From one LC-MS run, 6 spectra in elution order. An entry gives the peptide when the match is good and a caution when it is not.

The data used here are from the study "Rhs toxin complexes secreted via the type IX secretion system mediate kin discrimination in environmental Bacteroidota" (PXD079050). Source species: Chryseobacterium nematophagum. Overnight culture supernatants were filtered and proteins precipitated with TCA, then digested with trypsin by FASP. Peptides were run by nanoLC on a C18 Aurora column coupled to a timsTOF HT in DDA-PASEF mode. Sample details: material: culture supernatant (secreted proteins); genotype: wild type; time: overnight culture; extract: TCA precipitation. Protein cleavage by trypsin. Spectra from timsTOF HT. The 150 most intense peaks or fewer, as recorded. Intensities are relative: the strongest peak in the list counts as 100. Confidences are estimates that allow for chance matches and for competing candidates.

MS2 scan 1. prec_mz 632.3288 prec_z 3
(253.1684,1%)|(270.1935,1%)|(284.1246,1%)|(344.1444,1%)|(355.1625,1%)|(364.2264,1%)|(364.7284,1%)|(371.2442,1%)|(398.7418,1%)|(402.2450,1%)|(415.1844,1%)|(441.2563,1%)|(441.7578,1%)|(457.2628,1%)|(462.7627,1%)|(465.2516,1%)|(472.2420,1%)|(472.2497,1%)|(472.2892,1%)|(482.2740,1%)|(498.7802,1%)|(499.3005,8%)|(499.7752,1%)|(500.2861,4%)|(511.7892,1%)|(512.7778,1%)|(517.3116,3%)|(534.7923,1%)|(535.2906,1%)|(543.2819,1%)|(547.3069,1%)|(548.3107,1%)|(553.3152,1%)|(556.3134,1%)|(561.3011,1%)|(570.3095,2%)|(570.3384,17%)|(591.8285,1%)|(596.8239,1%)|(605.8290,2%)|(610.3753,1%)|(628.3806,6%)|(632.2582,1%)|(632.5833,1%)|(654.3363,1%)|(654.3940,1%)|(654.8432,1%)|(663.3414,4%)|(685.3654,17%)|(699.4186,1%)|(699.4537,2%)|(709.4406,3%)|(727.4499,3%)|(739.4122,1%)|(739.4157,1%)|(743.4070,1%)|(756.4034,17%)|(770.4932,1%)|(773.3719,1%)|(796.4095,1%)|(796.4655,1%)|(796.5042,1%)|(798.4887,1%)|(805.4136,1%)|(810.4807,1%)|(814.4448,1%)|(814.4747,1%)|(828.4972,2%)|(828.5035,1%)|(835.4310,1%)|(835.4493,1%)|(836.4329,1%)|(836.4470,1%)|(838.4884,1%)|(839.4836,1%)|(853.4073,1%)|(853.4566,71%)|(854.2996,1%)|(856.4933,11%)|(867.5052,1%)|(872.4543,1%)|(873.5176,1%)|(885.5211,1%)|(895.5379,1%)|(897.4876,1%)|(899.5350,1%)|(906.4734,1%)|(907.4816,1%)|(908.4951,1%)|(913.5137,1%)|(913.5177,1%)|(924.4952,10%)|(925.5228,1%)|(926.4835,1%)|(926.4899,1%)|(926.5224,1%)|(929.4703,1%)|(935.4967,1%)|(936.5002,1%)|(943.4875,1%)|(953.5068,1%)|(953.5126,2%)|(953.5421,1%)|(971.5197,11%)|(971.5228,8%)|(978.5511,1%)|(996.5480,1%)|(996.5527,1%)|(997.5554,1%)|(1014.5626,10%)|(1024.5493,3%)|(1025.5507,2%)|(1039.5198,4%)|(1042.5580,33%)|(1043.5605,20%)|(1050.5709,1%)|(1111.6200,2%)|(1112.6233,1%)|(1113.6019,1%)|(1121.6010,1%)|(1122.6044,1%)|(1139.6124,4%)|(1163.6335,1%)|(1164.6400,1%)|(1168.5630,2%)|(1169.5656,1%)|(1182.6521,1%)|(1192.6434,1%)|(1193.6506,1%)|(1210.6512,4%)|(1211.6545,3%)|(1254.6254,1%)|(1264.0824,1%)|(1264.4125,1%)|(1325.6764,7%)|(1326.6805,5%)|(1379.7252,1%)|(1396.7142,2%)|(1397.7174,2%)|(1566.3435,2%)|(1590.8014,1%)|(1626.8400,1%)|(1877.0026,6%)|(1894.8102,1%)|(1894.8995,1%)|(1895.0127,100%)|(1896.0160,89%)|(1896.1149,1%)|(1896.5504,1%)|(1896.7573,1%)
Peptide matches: not identified
Measured neutral mass: 1893.965 Da
Some peaks fit a peptide that may have been co-isolated: IRTEKVENAPADAPNIR [z=3] - 270.1935 is b(2)+ | 402.2450 is y(3)+ | 499.3005 is y(4)+ | 500.2861 is b(4)+ | 570.3384 is y(5)+ | 628.3806 is b(5)+ | 685.3654 is y(6)+ | 727.4499 is b(6)+ | 756.4034 is y(7)+ | 853.4566 is y(8)+ | 856.4933 is b(7)+ | 924.4952 is y(9)+

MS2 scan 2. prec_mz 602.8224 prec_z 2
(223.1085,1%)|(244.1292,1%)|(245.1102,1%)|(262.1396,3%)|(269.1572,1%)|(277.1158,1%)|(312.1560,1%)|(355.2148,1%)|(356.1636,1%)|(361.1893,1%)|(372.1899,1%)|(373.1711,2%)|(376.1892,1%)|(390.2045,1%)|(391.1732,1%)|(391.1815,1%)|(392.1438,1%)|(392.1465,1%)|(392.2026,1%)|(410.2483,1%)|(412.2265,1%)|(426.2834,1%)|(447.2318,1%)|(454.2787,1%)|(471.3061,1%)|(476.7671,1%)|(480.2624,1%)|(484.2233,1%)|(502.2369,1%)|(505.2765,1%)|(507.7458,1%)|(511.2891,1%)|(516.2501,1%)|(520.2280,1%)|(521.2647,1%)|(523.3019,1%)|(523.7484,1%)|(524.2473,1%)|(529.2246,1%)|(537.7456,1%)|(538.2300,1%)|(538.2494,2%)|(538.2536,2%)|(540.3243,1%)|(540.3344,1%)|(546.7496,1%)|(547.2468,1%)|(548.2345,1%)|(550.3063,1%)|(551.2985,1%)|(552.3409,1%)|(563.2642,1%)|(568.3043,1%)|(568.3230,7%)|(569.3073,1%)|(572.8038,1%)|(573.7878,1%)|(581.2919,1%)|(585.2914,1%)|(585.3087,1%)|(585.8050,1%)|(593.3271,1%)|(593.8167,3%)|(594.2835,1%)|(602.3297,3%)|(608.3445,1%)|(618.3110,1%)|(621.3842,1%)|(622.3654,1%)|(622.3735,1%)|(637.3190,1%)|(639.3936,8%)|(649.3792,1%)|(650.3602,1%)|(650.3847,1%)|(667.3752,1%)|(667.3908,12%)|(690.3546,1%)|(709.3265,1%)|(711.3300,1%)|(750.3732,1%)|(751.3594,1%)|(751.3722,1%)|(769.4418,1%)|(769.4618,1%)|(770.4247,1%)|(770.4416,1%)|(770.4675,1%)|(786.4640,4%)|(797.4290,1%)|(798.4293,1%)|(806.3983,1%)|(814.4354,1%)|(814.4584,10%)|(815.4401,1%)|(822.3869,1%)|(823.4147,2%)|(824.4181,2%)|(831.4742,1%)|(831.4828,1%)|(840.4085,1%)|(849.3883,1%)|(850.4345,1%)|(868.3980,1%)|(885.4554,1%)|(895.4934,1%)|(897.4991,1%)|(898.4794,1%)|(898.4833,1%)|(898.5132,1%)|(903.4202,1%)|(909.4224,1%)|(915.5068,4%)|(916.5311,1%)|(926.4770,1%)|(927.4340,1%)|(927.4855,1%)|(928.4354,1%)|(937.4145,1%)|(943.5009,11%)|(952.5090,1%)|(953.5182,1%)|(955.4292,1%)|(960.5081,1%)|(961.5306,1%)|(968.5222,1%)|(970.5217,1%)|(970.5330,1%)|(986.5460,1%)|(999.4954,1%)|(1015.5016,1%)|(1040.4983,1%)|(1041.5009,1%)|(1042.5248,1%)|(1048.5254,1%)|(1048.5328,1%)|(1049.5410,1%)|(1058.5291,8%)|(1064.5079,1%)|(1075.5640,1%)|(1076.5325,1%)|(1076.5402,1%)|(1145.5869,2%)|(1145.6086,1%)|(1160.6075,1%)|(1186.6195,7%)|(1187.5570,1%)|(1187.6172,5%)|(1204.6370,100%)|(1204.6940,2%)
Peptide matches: unidentified
Measured neutral mass: 1203.630 Da
Some peaks fit a peptide that may have been co-isolated: RPTVNVFENK [z=2] - 454.2787 is b(4)+ | 568.3230 is b(5)+ | 667.3908 is b(6)+ | 750.3732 is y(6)+ | 814.4584 is b(7)+ | 943.5009 is b(8)+

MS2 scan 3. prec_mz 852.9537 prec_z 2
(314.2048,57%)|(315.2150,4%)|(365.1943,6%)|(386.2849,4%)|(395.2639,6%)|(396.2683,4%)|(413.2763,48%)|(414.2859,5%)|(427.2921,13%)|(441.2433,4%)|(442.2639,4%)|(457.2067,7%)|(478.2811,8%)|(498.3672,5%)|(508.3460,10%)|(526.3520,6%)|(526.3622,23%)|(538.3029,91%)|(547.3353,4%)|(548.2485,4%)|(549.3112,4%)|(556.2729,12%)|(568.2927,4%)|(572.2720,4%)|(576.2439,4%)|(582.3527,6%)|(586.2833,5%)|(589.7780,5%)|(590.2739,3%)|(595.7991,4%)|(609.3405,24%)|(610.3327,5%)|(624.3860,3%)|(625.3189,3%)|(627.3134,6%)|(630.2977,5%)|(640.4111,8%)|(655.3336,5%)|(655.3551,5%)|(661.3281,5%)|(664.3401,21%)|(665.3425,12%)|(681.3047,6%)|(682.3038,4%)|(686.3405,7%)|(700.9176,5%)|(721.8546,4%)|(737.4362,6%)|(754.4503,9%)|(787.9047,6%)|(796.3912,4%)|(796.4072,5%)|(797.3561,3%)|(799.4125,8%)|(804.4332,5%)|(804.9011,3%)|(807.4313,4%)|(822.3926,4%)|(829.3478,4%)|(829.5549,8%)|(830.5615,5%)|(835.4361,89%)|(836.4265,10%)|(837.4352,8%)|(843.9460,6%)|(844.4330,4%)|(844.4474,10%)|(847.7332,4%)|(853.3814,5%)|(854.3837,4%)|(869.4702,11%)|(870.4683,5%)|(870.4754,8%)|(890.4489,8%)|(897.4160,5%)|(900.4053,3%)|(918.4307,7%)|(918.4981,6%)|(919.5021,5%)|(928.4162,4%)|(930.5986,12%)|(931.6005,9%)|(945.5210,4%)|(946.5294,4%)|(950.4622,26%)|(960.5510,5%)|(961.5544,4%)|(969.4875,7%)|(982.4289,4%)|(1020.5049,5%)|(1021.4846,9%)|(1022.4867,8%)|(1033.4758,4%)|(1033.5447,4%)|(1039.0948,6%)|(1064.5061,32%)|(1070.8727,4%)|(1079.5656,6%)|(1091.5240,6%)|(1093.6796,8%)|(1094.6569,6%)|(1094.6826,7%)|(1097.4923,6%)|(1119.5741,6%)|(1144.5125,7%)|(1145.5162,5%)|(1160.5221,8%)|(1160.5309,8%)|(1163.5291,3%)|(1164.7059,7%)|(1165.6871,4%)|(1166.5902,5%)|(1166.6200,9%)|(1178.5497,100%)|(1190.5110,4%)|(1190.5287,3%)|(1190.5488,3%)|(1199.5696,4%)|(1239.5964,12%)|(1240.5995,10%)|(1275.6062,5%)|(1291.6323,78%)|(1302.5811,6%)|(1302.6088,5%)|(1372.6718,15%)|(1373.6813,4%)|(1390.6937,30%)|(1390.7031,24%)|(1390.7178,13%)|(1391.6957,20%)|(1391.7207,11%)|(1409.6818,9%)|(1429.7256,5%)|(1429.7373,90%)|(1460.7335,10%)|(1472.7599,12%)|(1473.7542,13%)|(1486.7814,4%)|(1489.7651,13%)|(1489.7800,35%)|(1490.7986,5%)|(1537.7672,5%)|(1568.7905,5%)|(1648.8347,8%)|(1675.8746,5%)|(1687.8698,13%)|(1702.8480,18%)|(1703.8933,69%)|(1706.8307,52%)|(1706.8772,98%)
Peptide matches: no peptide assigned
Measured neutral mass: 1703.893 Da
Some peaks fit a peptide that may have been co-isolated: TIVVINNDPEAPFFK [z=2] - 314.2048 is b(3)+ | 413.2763 is b(4)+ | 526.3622 is b(5)+ | 538.3029 is y(4)+ | 609.3405 is y(5)+ | 754.4503 is b(7)+ | 835.4361 is y(7)+ | 869.4702 is b(8)+ | 950.4622 is y(8)+ | 1064.5061 is y(9)+ | 1178.5497 is y(10)+ | 1291.6323 is y(11)+ | 1390.7031 is y(12)+ | 1489.7651 is y(13)+

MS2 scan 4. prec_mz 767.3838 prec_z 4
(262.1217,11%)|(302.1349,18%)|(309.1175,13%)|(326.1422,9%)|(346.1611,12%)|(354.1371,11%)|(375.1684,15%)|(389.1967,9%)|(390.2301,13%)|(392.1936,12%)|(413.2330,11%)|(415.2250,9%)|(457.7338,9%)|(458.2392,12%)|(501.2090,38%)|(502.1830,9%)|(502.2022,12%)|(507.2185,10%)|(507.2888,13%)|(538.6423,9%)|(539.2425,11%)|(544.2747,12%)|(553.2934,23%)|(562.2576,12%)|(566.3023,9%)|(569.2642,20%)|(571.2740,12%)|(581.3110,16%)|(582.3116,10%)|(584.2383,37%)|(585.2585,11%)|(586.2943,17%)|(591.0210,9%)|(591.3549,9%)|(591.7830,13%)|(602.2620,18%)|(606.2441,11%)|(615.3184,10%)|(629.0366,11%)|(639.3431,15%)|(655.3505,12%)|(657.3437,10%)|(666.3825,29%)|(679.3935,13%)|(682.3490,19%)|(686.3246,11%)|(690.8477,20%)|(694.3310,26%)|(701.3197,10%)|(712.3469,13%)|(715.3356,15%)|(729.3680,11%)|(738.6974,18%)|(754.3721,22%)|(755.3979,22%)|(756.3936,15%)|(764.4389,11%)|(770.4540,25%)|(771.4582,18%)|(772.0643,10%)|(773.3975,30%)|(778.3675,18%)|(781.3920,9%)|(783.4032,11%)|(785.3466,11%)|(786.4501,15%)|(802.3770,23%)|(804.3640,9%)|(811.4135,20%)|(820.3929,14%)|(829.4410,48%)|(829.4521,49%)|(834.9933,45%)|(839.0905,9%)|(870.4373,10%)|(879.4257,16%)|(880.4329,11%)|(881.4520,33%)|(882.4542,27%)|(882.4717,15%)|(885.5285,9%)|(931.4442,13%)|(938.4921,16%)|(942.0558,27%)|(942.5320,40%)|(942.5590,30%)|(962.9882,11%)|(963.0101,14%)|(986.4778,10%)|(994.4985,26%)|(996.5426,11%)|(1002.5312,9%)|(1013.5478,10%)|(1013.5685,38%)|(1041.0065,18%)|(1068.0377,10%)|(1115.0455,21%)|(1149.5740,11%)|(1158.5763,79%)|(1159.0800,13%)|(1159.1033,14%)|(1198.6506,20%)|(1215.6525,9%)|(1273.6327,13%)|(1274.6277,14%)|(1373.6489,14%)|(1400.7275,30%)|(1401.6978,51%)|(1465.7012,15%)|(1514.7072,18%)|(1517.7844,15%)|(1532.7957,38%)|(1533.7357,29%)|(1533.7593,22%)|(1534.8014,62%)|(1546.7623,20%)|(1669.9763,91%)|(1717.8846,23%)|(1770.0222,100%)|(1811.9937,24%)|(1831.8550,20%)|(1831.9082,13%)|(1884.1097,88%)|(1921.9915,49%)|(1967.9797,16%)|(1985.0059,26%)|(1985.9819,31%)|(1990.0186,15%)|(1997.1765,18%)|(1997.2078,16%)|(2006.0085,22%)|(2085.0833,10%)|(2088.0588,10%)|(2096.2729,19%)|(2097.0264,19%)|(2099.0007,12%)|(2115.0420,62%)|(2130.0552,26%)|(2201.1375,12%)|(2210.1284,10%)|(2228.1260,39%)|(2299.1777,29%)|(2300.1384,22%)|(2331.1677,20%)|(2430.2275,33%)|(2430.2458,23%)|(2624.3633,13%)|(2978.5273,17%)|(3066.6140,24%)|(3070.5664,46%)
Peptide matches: not identified
Measured neutral mass: 3065.506 Da

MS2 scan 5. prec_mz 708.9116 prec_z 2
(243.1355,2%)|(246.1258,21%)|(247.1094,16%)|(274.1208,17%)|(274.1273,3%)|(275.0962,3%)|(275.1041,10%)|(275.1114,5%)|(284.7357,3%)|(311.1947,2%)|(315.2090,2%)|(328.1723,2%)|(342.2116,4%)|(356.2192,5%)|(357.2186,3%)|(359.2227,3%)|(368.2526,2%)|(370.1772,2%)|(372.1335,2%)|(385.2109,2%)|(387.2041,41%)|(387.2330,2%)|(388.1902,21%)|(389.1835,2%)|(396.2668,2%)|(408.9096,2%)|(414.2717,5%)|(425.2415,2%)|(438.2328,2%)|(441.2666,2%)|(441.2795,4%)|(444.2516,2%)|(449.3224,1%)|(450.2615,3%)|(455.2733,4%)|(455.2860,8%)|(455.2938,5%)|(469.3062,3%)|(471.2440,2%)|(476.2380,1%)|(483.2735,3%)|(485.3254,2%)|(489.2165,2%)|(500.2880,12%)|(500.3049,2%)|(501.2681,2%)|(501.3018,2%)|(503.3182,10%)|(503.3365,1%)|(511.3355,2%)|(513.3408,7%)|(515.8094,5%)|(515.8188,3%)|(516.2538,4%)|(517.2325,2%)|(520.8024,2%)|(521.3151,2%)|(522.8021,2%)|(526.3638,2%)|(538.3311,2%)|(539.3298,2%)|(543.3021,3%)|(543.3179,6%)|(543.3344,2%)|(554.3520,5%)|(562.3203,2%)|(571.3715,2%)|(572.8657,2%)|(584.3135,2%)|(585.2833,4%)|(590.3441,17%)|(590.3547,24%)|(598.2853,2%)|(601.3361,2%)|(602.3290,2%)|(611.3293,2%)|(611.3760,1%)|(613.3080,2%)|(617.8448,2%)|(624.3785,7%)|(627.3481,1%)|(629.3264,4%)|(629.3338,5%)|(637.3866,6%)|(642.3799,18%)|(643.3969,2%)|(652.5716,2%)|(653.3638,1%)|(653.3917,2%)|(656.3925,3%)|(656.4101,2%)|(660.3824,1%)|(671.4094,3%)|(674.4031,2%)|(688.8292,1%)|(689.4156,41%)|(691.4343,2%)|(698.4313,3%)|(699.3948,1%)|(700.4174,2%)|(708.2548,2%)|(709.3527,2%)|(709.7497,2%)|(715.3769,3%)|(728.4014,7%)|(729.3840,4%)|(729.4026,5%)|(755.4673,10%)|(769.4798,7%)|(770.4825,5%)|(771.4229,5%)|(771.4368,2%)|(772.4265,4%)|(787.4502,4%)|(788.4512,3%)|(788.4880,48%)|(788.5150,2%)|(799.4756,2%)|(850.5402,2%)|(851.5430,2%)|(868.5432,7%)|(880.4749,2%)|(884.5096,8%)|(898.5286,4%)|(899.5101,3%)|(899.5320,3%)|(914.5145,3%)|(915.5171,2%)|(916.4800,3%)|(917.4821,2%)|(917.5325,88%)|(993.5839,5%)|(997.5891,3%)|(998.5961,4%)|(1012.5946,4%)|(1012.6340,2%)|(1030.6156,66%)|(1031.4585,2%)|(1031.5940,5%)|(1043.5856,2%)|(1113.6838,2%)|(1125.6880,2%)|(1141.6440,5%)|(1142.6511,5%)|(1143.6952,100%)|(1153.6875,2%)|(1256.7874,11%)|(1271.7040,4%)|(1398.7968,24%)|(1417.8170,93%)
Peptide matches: no peptide assigned
Measured neutral mass: 1415.809 Da

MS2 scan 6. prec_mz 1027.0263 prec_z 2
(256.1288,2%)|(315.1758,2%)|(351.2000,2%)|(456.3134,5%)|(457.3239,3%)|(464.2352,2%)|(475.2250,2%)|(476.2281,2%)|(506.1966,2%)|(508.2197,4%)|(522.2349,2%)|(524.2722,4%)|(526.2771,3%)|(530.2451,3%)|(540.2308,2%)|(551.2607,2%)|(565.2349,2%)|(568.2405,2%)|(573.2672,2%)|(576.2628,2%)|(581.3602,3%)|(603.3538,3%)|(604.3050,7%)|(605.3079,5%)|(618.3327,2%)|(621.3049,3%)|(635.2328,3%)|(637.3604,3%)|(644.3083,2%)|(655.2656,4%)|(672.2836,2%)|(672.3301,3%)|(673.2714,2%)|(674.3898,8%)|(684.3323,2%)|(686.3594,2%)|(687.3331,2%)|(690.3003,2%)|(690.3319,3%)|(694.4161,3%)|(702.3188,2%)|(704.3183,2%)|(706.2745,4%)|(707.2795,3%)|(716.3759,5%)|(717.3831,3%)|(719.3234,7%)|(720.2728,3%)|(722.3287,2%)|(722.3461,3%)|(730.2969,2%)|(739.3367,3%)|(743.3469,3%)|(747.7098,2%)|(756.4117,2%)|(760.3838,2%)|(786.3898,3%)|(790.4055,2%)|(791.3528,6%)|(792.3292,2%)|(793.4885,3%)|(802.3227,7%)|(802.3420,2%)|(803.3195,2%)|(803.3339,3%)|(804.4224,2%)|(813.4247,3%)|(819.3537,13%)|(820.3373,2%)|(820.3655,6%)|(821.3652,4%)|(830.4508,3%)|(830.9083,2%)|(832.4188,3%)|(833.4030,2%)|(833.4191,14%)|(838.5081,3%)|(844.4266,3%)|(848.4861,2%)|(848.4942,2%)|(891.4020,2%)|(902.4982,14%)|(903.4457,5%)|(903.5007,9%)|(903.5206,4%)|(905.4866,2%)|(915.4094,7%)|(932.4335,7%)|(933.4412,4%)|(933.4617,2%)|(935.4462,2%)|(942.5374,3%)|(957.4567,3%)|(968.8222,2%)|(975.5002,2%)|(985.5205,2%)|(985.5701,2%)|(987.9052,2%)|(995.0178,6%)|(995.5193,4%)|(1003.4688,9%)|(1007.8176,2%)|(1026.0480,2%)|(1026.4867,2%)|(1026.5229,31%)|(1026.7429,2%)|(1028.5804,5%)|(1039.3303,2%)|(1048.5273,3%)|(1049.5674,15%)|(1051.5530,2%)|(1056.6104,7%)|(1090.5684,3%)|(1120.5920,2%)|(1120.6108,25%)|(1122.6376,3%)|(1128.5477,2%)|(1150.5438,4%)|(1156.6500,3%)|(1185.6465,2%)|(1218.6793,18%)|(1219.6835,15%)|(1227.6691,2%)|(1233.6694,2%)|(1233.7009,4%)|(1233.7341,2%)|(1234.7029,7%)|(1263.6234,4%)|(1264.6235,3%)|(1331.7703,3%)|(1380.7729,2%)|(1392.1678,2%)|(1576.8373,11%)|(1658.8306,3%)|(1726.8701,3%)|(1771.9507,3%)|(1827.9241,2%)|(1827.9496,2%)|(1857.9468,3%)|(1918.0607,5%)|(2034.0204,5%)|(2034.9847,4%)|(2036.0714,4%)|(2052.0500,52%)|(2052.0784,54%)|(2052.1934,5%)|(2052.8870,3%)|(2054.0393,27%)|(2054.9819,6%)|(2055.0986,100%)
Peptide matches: none found
Measured neutral mass: 2052.038 Da
Some peaks fit a peptide that may have been co-isolated: IAEDENFIAFLDAM(ox)PLVK [z=2] - 603.3538 is y(5)+ | 672.2836 is b(6)+ | 674.3898 is y(6)+ | 819.3537 is b(7)+ | 902.4982 is y(8)+ | 932.4335 is b(8)+ | 1003.4688 is b(9)+ | 1049.5674 is y(9)+ | 1120.6108 is y(10)+ | 1150.5438 is b(10)+ | 1263.6234 is b(11)+